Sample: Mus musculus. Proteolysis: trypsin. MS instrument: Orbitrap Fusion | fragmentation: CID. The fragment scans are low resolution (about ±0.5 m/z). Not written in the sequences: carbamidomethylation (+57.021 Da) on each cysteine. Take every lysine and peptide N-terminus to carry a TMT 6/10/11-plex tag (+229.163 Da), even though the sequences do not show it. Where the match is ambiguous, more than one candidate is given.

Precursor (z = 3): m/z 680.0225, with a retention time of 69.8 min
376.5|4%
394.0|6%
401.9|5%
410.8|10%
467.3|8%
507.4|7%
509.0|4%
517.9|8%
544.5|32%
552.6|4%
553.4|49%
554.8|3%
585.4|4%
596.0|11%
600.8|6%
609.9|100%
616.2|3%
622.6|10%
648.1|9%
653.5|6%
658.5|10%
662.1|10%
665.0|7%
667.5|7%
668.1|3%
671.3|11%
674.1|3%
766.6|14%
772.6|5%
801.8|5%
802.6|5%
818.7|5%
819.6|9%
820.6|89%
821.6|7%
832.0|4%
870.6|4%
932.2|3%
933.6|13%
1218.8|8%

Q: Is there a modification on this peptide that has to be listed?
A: The answer is no.

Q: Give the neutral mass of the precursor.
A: Multiplying (m/z − 1.00728) by 3 gives a neutral mass of 2037.046 Da.

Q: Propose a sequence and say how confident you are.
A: TASHCFTALPTDMK [near certain]

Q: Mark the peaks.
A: 376.5 is y1 | 394.0 is b5^2 | 410.8 is y5^2 | 467.3 is b6^2 or y6^2 | 507.4 is y2 | 509.0 is b7-18^2 | 517.9 is b7^2 | 544.5 is b8-18^2 or y8-18^2 | 553.4 is y8^2 or b8^2 | 609.9 is b9^2 | 622.6 is y3 | 658.5 is b10^2 | 766.6 is b12^2 or y11-18^2 | 820.6 is y5 | 821.6 is y5 isotope | 832.0 is b13^2 | 933.6 is y6 or b6 | 1218.8 is b9

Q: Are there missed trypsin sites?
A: None.

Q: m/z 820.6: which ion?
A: m/z 820.6 = y5; the last 5 residues (PTDMK), charge 1+.

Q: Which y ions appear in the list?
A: y1, y2, y3 and y5.

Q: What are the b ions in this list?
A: b5, b7, b9, b10 and b13.